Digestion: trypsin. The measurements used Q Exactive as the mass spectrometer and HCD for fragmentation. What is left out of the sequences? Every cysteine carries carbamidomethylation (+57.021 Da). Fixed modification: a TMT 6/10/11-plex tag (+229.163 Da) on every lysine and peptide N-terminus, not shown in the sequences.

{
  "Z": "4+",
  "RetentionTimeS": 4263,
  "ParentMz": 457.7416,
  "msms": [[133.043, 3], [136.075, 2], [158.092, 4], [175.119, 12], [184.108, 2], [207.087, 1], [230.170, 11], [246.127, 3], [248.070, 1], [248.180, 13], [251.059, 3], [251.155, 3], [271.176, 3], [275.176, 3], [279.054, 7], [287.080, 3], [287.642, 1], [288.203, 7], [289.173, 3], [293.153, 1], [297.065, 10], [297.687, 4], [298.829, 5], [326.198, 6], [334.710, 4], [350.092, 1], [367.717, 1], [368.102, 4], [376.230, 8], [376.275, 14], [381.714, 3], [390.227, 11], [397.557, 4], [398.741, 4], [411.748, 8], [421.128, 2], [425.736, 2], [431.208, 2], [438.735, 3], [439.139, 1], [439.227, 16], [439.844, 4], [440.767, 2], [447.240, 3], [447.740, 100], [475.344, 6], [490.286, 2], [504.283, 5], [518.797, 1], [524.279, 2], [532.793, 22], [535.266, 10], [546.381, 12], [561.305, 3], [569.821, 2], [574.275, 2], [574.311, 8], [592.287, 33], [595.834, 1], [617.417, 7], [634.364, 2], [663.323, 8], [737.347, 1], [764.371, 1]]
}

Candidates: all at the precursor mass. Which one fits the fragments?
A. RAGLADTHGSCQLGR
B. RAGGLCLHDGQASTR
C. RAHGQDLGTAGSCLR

C, i.e. RAHGQDLGTAGSCLR. b and y ions matched: 1 for A, 1 for B and 13 for C.

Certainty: 0.99
Assigned peaks: 133.043 [imm C(cam)], 158.092 [y1-NH3+], 175.119 [y1+], 230.170 [tag ion], 248.070 [SC internal], 271.176 [y2-NH3+], 287.642 [y5-H2O++], 288.203 [y2+], 289.173 [b3-NH3++], 297.687 [b3++], 298.829 [b6+++], 326.198 [b4++], 381.714 [b5-NH3++], 390.227 [b5++], 431.208 [y3-NH3+], 438.735 [b6-H2O++], 439.227 [b6-NH3++], 447.740 [b6++], 504.283 [b7++], 524.279 [b8-NH3++], 532.793 [b8++], 535.266 [y4+], 574.275 [y5-H2O+], 574.311 [b9-H2O++], 592.287 [y5+], 634.364 [b4-NH3+], 663.323 [y6+], 764.371 [y7+]